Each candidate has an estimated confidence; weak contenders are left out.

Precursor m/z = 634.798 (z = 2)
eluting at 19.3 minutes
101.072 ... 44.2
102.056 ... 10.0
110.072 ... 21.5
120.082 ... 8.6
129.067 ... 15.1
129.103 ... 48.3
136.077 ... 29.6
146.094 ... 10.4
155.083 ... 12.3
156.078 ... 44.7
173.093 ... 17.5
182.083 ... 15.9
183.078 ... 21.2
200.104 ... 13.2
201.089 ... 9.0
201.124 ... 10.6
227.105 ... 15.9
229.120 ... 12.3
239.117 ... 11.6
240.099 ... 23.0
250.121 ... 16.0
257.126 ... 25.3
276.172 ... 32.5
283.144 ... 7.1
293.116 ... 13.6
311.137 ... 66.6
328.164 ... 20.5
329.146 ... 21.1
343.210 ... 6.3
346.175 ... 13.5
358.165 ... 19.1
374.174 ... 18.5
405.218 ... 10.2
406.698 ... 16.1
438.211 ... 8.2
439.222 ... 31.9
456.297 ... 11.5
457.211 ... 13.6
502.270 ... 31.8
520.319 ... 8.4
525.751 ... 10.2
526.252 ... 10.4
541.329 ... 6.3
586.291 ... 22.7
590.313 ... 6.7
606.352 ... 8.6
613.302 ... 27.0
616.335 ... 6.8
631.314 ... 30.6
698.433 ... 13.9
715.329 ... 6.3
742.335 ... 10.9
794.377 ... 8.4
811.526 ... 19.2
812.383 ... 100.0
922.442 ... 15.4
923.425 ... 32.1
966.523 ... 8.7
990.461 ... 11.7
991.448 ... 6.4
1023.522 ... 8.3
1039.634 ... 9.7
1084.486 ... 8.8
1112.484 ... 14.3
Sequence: EAQQPEFKEY
Conf.: 99%
Cleavages seen: 7 of 9
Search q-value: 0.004
Protein: Serine hydroxymethyltransferase (glyA, A0A1M6HMU9)
Protein positions: 275-284
Residues whose order the peaks leave open: E1-A2, K8-E9
Identified fragments:
* 182.083 = y1
* 439.222 = y3
* 586.291 = y4
* 715.329 = y5
* 358.165 = y5(2+)
* 812.383 = y6
* 406.698 = y6(2+)
* 201.089 = b2
* 329.146 = b3
* 457.211 = b4
* 293.116 = y2-18
* 794.377 = y6-18
* 922.442 = y7-18
* 923.425 = y7-17
* 525.751 = y8-18(2+)
* 526.252 = y8-17(2+)
* 183.078 = b2-18
* 311.137 = b3-18
* 102.056 = a1
* 173.093 = a2
* 200.104 = internal-AQ
* 227.105 = internal-PE
* 257.126 = internal-QQ
* 276.172 = internal-FK
* 328.164 = internal-AQQ
* 374.174 = internal-PEF
* 405.218 = internal-EFK
* 502.270 = internal-PEFK
* 631.314 = internal-PEFKE
* 101.072 = imm Q
* 120.082 = imm F
* 136.077 = imm Y

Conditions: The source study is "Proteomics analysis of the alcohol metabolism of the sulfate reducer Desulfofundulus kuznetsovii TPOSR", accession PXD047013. The sample material stems from Desulfofundulus sp. TPOSR. Recorded for this sample: strain: TPOSR (DSM 110707); genome: GCF_011393055.1; material: cells; treatment: methanol (20 mM) as electron donor; time: mid-exponential phase. The digestion used trypsin. The mass spectrometer used was Orbitrap Exploris 480, with HCD as the fragmentation method.